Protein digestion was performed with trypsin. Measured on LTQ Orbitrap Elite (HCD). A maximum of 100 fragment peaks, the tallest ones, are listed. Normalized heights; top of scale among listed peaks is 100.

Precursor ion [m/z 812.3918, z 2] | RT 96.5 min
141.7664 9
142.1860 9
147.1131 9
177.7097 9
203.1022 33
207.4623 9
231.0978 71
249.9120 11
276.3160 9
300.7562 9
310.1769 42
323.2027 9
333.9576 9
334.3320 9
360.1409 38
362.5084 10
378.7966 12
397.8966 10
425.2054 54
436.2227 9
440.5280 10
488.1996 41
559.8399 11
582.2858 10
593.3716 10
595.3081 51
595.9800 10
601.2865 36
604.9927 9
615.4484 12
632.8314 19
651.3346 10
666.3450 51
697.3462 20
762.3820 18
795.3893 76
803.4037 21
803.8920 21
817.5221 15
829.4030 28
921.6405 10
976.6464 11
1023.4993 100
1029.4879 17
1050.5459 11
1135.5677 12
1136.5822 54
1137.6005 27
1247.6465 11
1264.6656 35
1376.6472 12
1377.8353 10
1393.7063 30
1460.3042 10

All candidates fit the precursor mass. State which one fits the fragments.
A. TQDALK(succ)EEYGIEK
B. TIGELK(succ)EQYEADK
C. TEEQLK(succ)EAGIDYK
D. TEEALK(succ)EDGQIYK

C, which is TEEQLK(succ)EAGIDYK.

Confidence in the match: 99%
Assigned peaks: y1+ at 147.11, y2+ at 310.18, y3+ at 425.21, y5+ at 595.31, y6+ at 666.35, y7+ at 795.39, y8+ at 1023.50, y9+ at 1136.58, y10+ at 1264.67, y10++ at 632.83, y11+ at 1393.71, y11++ at 697.35, b2+ at 231.10, b3+ at 360.14, b4+ at 488.20, b5+ at 601.29, b6+ at 829.40, b8+ at 1029.49, y11-NH3+ at 1376.65, a2+ at 203.10, prec-NH3++ at 803.89